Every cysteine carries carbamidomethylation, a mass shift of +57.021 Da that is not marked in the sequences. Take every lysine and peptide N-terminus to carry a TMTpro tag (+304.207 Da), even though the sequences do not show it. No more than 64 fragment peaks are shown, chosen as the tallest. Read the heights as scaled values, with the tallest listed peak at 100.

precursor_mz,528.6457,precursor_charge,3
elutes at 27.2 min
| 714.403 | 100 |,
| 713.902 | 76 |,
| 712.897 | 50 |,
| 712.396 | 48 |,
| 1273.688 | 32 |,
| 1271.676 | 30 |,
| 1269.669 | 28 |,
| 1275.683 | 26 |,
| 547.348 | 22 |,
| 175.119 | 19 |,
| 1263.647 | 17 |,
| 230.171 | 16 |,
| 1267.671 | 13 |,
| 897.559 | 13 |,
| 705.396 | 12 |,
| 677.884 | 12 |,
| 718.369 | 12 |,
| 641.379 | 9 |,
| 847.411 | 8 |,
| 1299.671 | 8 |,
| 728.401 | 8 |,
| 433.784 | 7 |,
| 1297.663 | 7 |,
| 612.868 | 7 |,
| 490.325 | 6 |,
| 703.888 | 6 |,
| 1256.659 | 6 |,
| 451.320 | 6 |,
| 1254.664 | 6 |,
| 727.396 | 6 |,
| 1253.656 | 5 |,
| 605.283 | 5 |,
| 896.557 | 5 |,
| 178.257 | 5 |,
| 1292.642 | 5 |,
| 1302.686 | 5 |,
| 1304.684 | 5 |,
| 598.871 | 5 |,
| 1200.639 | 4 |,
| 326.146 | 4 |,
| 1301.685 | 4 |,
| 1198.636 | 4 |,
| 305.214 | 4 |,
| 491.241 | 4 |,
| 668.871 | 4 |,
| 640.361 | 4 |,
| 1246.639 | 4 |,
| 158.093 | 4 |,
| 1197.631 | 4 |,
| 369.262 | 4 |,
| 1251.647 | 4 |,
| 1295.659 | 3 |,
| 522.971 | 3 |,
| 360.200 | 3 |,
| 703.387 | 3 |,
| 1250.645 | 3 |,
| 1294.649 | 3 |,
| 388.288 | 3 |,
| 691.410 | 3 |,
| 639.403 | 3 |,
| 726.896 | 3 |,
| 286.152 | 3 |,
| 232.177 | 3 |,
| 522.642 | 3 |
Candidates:
- KELNMGQR [near certain]
Calculated mass: 1582.9110 Da
Explained intensity: 16%
Cleavages seen: 7 of 7
Protein: Medium-chain specific acyl-CoA dehydrogenase, mitochondrial (Acadm, P45952)
Position in protein: 236-243
Species: Mus musculus
Assignments:
ion	m/z
y(1)-NH3	158.093
y(1)	175.119
y(2)-NH3	286.152
tag ion	305.214
y(3)	360.200
b(1)^2	369.262
b(2)^2	433.784
b(3)^2	490.325
y(4)	491.241
parent-H2O^3	522.642
parent-NH3^3	522.971
b(4)^2	547.348
y(5)	605.283
b(5)^2	612.868
b(6)^2	641.379
y(6)	718.369
y(7)	847.411

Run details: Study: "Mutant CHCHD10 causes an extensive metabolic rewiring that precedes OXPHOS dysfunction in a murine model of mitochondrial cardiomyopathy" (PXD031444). Material from Mus musculus was analysed. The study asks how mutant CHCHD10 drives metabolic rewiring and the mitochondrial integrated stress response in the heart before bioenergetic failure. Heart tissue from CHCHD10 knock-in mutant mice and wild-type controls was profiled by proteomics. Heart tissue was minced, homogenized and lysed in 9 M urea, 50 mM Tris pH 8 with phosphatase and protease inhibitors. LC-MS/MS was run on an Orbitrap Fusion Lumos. Experimental condition: material: heart. Digestion protease: trypsin. The instrument in this experiment was Orbitrap Fusion Lumos; ions were fragmented by HCD.